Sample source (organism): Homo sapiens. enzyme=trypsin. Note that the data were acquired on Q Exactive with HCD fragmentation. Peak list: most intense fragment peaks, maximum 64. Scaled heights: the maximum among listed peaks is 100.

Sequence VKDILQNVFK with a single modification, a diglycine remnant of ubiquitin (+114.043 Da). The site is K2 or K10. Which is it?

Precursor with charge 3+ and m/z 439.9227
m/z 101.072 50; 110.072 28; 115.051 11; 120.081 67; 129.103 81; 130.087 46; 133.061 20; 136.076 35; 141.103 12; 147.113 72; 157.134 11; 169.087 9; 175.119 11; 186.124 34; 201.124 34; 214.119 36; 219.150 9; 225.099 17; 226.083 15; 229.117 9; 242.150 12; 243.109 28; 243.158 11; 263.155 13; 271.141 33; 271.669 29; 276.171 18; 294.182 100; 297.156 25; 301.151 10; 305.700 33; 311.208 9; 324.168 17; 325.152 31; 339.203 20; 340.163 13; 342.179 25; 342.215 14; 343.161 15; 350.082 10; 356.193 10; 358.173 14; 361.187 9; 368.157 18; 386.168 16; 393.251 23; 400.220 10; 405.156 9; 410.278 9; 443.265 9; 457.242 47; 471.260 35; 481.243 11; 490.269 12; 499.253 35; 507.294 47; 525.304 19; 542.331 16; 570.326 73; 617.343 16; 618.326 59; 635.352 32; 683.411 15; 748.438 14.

Answer: K2 (VK[GG]DILQNVFK). Take y1 at 147.113, y2 at 294.182 and b4 at 570.326: this evidence fits K2 and not K10.

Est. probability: 0.99
Peaks accounted for: y2 294.182, y1-H2O 129.103, b4 570.326, y1 147.113, imm(F) 120.081, y5-NH3 618.326, imm(Q) 101.072, y4 507.294, b3 457.242, y1-NH3 130.087, K[GG]DI internal 471.260, y5 635.352, QNV internal 342.179, y3 393.251, y2-H2O 276.171, a4 542.331, b5 683.411, y6 748.438, b2 342.215, y4-NH3 490.269, LQN internal 356.193, NVF internal 361.187